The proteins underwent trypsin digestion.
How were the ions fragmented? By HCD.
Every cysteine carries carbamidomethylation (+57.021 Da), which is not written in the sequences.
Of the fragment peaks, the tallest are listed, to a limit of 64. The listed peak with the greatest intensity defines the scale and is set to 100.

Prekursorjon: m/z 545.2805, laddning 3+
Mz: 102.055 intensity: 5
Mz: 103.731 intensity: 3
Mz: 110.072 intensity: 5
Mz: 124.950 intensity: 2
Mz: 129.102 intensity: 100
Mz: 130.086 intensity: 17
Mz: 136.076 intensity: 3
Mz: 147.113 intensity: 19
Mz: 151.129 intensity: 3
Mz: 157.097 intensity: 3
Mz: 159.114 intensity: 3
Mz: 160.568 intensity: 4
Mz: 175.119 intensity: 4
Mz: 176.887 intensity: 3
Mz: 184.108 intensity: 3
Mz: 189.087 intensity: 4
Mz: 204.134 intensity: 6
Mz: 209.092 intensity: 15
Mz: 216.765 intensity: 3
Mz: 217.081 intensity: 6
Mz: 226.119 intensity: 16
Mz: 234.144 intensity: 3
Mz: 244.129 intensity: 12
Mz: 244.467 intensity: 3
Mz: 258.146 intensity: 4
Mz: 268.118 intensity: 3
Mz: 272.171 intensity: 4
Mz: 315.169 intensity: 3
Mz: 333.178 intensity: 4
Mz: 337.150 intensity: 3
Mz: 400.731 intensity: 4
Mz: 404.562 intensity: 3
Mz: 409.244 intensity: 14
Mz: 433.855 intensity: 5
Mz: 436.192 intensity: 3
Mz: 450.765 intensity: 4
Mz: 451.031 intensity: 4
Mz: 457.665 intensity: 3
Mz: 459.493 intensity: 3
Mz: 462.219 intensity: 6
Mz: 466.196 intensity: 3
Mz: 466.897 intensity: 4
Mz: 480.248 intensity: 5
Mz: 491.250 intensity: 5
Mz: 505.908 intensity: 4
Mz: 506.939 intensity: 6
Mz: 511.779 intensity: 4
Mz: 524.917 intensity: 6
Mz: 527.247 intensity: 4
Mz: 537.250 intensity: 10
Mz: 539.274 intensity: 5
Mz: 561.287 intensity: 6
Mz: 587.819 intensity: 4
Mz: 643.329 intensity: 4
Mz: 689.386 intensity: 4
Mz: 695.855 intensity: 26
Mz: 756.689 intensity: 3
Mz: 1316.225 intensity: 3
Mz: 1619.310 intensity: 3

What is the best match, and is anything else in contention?
DKSELEDKKVEEGK
Match confidence: 0.99
Close rivals: none

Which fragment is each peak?
imm. E	102.055
y1-H2O	129.102
y1-NH3	130.086
y1	147.113
y2	204.134
b2-H2O	226.119
b2	244.129
y3-H2O	315.169
y3	333.178
y7-NH3++	400.731
y7++	409.244
y4	462.219
y13+++	506.939
prec-H2O+++	539.274
y5	561.287
y10++	587.819
y11-H2O++	643.329
y6	689.386
y12++	695.855